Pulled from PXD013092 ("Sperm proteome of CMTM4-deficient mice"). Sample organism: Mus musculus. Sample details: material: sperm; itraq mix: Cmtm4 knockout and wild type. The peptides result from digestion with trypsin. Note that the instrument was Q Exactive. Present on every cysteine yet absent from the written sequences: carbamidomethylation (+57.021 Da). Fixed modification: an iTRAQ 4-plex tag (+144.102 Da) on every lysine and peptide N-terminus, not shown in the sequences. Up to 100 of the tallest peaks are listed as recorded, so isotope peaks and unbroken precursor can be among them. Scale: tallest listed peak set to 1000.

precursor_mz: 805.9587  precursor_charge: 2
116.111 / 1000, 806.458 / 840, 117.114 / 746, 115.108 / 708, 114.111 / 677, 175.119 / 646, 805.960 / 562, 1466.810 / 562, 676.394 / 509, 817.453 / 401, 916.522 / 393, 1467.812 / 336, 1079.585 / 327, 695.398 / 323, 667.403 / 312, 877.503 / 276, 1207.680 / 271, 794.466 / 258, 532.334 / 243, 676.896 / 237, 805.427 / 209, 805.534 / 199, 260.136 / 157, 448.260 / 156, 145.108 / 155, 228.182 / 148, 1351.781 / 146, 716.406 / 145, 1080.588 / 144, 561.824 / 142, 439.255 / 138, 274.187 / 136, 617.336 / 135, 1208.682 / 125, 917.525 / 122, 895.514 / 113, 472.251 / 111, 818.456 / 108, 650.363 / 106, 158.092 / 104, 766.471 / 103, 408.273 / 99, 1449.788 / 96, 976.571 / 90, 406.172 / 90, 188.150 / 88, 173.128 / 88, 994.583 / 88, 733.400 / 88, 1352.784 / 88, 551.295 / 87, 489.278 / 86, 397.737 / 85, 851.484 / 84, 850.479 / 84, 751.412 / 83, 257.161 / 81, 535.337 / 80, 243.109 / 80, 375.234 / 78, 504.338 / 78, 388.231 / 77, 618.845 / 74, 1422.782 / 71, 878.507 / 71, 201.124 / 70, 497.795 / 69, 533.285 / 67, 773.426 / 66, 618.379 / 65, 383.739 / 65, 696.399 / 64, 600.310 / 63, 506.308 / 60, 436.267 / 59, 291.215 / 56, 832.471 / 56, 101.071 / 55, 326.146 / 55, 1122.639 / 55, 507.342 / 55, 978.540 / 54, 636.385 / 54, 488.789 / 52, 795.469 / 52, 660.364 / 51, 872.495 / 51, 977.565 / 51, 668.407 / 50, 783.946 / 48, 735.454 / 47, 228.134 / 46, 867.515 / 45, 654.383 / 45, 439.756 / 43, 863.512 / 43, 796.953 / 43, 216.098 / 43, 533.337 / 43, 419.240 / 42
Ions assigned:
y1 +R: 175.119
y2 +V: 274.187
y3 +T: 375.234
y4 +N: 489.278
y5 +Q: 617.336
y6 +V: 716.406
y7 +T: 817.453
y8 +V: 916.522
y9 +Y: 1079.585
y10 +K: 1351.781
y10^2: 676.394
b1 +D: 260.136
b2 +K: 532.334
b3 +Y: 695.398
b4 +V: 794.466
b5 +T: 895.514
b5^2: 448.260
b6 +V: 994.583
b6^2: 497.795
b7 +Q: 1122.639
b7^2: 561.824
b8^2 +N: 618.845
y1-NH3: 158.092
y2-NH3: 257.161
y4-NH3: 472.251
y5-NH3: 600.310
b5-H2O: 877.503
b5-H2O^2: 439.255
b6-H2O: 976.571
b6-H2O^2: 488.789
b9-H2O^2: 660.364
a2: 504.338
a3: 667.403
a4: 766.471
a5: 867.515
precursor-H2O^2: 796.953
precursor^2: 805.960
internal VT-CO: 173.128
internal VT: 201.124
internal NT: 216.098
internal VQ: 228.134
internal QN: 243.109
internal KY-CO: 408.273
internal KY: 436.267
internal KYV: 535.337
internal KYVT: 636.385
imm. Q: 101.071
whole tag: 145.108
reporter ion: 114.111
reporter ion: 115.108
reporter ion: 116.111
reporter ion: 117.114
b5-H2O^2 13C: 439.756
b2 13C: 533.337
a3 13C: 668.407
y10^2 13C: 676.896
b3 13C: 696.399
b4 13C: 795.469
precursor^2 13C: 806.458
y7 13C: 818.456
b5-H2O 13C: 878.507
y8 13C: 917.525
y9 13C: 1080.588
y10 13C: 1352.784
Likeliest peptide: DKYVTVQNTVR
Reliability: very strong, 99%
Error: -0.2 ppm; Matched intensity: 77%; Bonds covered: 10 of 10